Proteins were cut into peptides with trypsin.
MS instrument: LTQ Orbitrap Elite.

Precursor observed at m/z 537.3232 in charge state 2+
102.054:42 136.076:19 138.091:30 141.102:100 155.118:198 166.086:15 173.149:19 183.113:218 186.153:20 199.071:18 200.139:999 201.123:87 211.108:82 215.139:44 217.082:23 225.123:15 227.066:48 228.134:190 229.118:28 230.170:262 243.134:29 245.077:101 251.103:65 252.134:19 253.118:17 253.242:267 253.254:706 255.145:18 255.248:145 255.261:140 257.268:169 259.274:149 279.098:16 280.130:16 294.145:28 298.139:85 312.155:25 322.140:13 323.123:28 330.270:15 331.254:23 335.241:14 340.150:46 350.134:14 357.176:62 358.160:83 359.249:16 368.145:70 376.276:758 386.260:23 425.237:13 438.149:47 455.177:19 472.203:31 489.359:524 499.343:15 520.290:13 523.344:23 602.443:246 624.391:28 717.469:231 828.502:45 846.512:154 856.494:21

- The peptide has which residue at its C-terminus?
  Lysine, i.e. K.

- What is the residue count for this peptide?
  Its length is 7 residues.

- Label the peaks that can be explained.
  y1 at 376.276 | y2 at 489.359 | y3 at 602.443 | y4 at 717.469 | y5 at 846.512 | b2 at 228.134 | b3 at 357.176 | b4 at 472.203 | y1-NH3 at 359.249 | y5-H2O at 828.502 | b2-NH3 at 211.108 | b3-NH3 at 340.150 | b4-NH3 at 455.177 | a2 at 200.139 | int. DL-CO at 201.123 | int. LE-CO at 215.139 | int. ED-CO at 217.082 | int. LE-H2O at 225.123 | int. ED-H2O at 227.066 | int. DL at 229.118 | int. LE at 243.134 | int. ED at 245.077 | int. LED at 358.160 | immonium E at 102.054 | tag ion at 230.170

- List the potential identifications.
  NLEDLIK[TMT6plex] - confident